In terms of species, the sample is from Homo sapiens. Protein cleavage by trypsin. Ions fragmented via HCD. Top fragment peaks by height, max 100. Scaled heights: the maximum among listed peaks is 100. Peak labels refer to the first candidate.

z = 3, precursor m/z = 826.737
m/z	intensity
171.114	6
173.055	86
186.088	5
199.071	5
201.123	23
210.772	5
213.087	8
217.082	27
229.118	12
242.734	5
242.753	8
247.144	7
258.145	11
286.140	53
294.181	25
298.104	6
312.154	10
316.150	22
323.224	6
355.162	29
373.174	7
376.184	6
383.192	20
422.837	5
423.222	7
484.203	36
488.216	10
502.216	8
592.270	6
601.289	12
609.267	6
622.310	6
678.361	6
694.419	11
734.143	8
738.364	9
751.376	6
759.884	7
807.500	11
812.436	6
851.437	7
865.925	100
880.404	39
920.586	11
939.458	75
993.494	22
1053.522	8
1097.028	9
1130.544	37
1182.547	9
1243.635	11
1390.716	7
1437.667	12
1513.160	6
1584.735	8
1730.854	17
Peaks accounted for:
* 171.114 = int LG
* 173.055 = b1
* 199.071 = int SE-H2O
* 201.123 = int IS
* 213.087 = int PD
* 217.082 = int SE
* 229.118 = int EV
* 247.144 = int VF
* 258.145 = a2
* 286.140 = b2
* 294.181 = y2
* 316.150 = int SEV
* 355.162 = b3-H2O
* 373.174 = b3
* 423.222 = y3
* 484.203 = b4-H2O
* 488.216 = int FPDQ
* 502.216 = b4
* 601.289 = b5
* 622.310 = y11^2
* 751.376 = y13-NH3^2
* 759.884 = y13^2
* 865.925 = y15^2
* 880.404 = y8
* 939.458 = y16^2
* 993.494 = y9
* 1053.522 = y18^2
* 1097.028 = y19^2
* 1130.544 = y10
* 1243.635 = y11
* 1390.716 = y12
* 1730.854 = y15
Sequence: [Carbamyl]-EISEVFPDQFIHLGGDEVEFK, probability 99%
Mods: carbamylation on the N-terminus; Explained intensity: 79%; Backbone bonds with an ion: 14 of 20; From protein: Beta-hexosaminidase subunit beta (HEXB, P07686); Location: 339-359; Precursor neutral mass: 2477.189 Da